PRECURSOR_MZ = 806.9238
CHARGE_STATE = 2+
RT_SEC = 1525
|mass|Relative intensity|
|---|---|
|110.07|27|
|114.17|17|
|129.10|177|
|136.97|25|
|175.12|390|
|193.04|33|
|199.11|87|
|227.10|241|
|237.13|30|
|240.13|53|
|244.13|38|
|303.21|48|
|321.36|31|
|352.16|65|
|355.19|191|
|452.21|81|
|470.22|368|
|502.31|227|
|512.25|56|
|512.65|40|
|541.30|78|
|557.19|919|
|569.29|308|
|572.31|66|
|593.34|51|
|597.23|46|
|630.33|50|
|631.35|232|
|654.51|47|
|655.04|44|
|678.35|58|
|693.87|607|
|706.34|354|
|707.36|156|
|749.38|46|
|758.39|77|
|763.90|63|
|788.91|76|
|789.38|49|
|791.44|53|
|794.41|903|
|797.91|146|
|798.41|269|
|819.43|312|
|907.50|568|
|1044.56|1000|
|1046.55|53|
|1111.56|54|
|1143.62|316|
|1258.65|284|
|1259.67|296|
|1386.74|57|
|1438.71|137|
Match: PEKDVHIYEAQKR - 99%
Formula: C71H113N21O22; Calculated mass: 1611.8369 Da; Precursor error: -2.4 ppm; Explained intensity: 76%; Bond coverage: 11 of 12; Protein's organism: Homo sapiens; Neutral mass: 1611.833 Da
Peaks accounted for:
ion	m/z
imm H	110.07
y1	175.12
a2	199.11
b2	227.10
internal VH	237.13
internal KD	244.13
y2	303.21
internal DVH	352.16
b3	355.19
b4-H2O	452.21
b4	470.22
y4	502.31
a5	541.30
b5	569.29
y9²⁺	572.31
y5	631.35
a6	678.35
y11²⁺	693.87
b6	706.34
y12-H2O²⁺	749.38
y12²⁺	758.39
y6	794.41
precursor-H2O²⁺	797.91
precursor-NH3²⁺	798.41
b7	819.43
y7	907.50
y8	1044.56
y9	1143.62
y10	1258.65
y11	1386.74
b12	1438.71

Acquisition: The specimen is from Homo sapiens. Fragmentation method: HCD.